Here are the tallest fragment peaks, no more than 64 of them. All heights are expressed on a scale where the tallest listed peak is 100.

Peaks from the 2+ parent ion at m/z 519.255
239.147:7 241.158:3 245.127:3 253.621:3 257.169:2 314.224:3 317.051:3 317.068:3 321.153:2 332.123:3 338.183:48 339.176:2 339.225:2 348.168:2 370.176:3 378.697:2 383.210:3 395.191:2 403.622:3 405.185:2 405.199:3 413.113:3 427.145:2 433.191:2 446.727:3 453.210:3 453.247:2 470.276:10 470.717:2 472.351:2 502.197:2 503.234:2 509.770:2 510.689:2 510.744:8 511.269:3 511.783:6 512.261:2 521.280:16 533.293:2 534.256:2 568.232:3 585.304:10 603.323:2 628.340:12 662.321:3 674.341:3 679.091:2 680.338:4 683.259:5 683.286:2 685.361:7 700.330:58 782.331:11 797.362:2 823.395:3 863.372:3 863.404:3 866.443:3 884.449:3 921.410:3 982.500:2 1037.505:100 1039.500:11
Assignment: VRVDDDYR
Estimated confidence: high
Close rivals: nothing close
Formula: C43H68N14O16
Calculated mass: 1036.4938 Da
Share of listed intensity explained: 63%
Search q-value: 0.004
Peptide ends: one end was not made by the enzyme
Residues whose order the peaks leave open: V1-R2
Peak assignments: 338.18 -> y_2 | 453.21 -> y_3 | 568.23 -> y_4 | 683.26 -> y_5 | 782.33 -> y_6 | 470.28 -> b_4 | 585.30 -> b_5 | 700.33 -> b_6 | 863.40 -> b_7 | 321.15 -> y_2-NH3 | 921.41 -> y_7-NH3 | 239.15 -> b_2-NH3 | 453.25 -> b_4-NH3 | 683.29 -> b_6-NH3 | 510.74 -> prec-NH3²⁺ | 1037.51 -> prec

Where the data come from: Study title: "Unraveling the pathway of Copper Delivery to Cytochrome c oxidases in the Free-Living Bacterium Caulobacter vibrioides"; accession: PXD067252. In terms of species, the sample is from Caulobacter vibrioides NA1000. Recorded for this sample: strain: NA1000; material: whole cells. The protein sample was treated with trypsin for digestion. Measurements were performed with timsTOF Pro as the instrument.